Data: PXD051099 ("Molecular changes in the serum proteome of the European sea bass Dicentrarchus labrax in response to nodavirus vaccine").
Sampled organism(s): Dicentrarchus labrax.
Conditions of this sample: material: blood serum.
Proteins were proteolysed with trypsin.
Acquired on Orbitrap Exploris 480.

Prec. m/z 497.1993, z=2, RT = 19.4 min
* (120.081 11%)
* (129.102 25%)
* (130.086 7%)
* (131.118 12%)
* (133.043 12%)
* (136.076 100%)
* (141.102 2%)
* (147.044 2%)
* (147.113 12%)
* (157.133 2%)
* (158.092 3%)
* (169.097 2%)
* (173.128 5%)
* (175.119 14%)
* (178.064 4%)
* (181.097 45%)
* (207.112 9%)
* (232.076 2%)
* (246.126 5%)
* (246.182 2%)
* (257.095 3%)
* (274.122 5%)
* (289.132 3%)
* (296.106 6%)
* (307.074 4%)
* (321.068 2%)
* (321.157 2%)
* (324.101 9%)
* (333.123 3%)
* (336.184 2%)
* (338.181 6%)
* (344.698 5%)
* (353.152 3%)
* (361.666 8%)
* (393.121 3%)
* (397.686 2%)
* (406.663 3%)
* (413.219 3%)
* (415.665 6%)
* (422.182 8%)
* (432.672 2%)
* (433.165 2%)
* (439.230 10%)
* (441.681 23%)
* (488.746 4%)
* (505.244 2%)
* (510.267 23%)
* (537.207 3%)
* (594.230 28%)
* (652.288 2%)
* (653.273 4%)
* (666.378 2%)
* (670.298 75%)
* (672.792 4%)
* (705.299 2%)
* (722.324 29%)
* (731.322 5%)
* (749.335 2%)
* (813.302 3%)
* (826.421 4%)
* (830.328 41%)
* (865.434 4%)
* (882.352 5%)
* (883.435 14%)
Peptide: YC[Carbamidomethyl]C[Carbamidomethyl]ATYR, 0.99
Formula: C41H60N12O13S2; Taxon: Dicentrarchus labrax; Precursor neutral mass: 992.384 Da
Identified fragments:
m/z 175.119: y1+
m/z 338.181: y2+
m/z 439.230: y3+
m/z 510.267: y4+
m/z 670.298: y5+
m/z 830.328: y6+
m/z 415.665: y6++
m/z 324.101: b2+
m/z 158.092: y1-NH3+
m/z 321.157: y2-NH3+
m/z 652.288: y5-H2O+
m/z 653.273: y5-NH3+
m/z 813.302: y6-NH3+
m/z 406.663: y6-H2O++
m/z 296.106: a2+
m/z 232.076: internal C[Carbamidomethyl]A
m/z 321.068: internal C[Carbamidomethyl]C[Carbamidomethyl]
m/z 333.123: internal C[Carbamidomethyl]AT
m/z 133.043: imm. C(cam)
m/z 136.076: imm. Y